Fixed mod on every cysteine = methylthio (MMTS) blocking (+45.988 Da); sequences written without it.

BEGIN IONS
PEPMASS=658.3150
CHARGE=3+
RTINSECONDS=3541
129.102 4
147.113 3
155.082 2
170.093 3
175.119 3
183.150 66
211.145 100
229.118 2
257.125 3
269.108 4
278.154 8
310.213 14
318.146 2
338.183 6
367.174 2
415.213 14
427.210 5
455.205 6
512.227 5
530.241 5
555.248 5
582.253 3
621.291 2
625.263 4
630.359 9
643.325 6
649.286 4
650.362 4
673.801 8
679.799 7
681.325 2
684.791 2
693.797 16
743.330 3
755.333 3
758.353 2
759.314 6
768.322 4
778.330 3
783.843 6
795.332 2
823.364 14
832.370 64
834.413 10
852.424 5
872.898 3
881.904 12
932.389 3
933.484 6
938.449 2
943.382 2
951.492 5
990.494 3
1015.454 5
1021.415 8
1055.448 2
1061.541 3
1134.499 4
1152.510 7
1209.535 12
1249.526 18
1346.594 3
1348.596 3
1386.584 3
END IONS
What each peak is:
147.113,y1 +K
278.154,y2 +M
415.213,y3 +H
530.241,y4 +D
643.325,y5 +I
758.353,y6 +D
1015.454,y8 +EQ
1152.510,y9 +H
1209.535,y10 +G
1346.594,y11 +H
673.801,y11^2
755.333,y12^2 +Y
783.843,y13^2 +G
832.370,y14^2 +P
555.248,y14^3
881.904,y15^2 +V
938.449,y16^2 +L
211.145,b2 +PL
310.213,b3 +V
129.102,y1-18
512.227,y4-18
1134.499,y9-18
823.364,y14-18^2
872.898,y15-18^2
183.150,a2
155.082,int. PG
229.118,int. DI
269.108,int. HM
318.146,int. PGY
455.205,int. PGYH
649.286,int. PGYHGH
Suggested sequence: PLVPGYHGHEQDIDHMK
Conf.: 99%
PTMs: none; Monoisotopic mass: 1971.9261 Da; Precursor error: -1.5 ppm; Intensity explained: 71%; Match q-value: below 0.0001; Precursor neutral mass: 1971.923 Da; Specificity: one end was not made by the enzyme; Residues the ladder does not order: E10-Q11

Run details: Material from Arabidopsis thaliana was analysed. Sample conditions: strain: Col-0; material: seedlings, 7-day-old; extract: streptavidin pull-down of biotinylated proteins, on-bead trypsin digest. Digestion enzyme: trypsin. Fragment spectra were generated by HCD and measured on Orbitrap Exploris 480.